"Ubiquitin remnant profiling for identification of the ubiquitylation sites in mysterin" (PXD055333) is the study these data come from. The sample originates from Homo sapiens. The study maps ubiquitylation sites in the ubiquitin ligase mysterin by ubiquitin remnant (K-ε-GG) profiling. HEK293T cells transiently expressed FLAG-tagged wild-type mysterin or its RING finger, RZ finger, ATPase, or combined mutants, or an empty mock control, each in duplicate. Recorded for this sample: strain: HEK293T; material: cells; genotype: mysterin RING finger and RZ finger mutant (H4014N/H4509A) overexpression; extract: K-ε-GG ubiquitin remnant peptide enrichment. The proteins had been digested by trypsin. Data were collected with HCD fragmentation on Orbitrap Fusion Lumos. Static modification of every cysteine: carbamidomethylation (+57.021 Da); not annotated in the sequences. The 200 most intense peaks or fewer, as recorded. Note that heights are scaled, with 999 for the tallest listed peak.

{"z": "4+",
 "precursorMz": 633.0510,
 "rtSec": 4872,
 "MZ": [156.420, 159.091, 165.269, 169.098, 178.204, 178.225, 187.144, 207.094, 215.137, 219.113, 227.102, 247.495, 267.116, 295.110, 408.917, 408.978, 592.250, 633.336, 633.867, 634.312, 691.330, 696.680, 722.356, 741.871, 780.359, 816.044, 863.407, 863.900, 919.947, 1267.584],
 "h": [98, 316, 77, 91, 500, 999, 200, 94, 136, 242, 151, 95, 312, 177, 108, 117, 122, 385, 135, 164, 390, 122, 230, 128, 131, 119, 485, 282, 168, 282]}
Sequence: YMAPEVLDETINMK[+114.0429]HFDSFK, 0.85
PTMs: a diglycine remnant of ubiquitin on K14
Molecular formula: C113H169N27O35S2
Calculated monoisotopic mass: 2528.1716 Da
Error: +1.3 ppm
Bond coverage: 6 of 19
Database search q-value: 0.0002
Species: Homo sapiens
Residues whose order the peaks leave open: Y1-M2, A3-E5, D8-I11, N12-K14, H15-K20
Ions assigned:
y6 780.359
y9 1267.584
y13++ 863.407
y14++ 919.947
b2 295.110
b5 592.250
a2 267.116